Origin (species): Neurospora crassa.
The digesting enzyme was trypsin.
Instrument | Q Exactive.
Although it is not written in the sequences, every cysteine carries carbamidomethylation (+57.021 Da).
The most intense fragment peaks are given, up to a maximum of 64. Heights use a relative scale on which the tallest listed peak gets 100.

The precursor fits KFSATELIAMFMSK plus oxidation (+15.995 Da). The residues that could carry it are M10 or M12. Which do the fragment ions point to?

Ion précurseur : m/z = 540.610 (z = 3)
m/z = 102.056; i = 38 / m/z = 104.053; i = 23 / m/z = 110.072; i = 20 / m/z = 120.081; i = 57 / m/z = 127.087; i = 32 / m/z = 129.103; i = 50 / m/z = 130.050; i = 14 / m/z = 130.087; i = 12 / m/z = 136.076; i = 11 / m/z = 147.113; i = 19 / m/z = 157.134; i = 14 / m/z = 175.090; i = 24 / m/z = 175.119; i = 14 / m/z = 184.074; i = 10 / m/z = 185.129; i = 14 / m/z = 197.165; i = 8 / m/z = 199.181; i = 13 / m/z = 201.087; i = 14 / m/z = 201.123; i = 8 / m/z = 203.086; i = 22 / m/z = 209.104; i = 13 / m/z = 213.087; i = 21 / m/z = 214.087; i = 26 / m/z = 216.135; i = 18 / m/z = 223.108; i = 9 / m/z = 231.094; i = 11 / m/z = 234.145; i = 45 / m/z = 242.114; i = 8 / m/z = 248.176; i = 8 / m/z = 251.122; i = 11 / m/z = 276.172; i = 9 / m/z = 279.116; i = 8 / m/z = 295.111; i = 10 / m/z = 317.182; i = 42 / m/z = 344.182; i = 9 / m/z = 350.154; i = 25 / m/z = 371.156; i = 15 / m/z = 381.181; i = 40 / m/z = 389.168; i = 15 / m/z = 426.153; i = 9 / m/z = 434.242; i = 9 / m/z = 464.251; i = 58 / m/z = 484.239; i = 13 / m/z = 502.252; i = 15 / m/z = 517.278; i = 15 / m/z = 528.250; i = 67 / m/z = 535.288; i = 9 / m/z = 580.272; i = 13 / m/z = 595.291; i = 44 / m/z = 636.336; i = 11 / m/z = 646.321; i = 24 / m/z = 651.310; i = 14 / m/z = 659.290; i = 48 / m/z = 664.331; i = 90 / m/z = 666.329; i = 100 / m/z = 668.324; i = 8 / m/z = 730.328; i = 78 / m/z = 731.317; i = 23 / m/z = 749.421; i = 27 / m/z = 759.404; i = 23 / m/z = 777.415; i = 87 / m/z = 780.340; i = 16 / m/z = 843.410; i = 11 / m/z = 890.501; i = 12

For y3+ at 381.181 and y4+ at 528.250, M12 gives a match and placement on M10 gives none. Assigned site M12: KFSATELIAMFM(ox)SK.

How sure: 0.99
Peak assignments: 102.06 imm. E, 104.05 imm. M, 120.08 imm. F, 129.10 y1-H2O+, 130.09 y1-NH3+, 147.11 y1+, 157.13 internal IA-CO, 175.09 internal AM-CO, 185.13 internal IA, 203.09 internal AM, 216.14 y2-H2O+, 234.15 y2+, 248.18 a2+, 251.12 internal MF-CO, 276.17 b2+, 279.12 internal MF, 295.11 internal FM(ox), 317.18 y3-CH4SO+, 344.18 internal TEL, 350.15 internal AMF, 381.18 y3+, 389.17 internal SATE, 426.15 internal MFM(ox), 434.24 b4+, 464.25 y4-CH4SO+, 517.28 b5-H2O+, 528.25 y4+, 535.29 b5+, 595.29 y5-CH4SO+, 636.34 a6+, 646.32 b6-H2O+, 659.29 y5+, 664.33 b6+, 666.33 y6-CH4SO+, 730.33 y6+, 749.42 a7+, 759.40 b7-H2O+, 777.42 b7+, 843.41 y7+, 890.50 b8+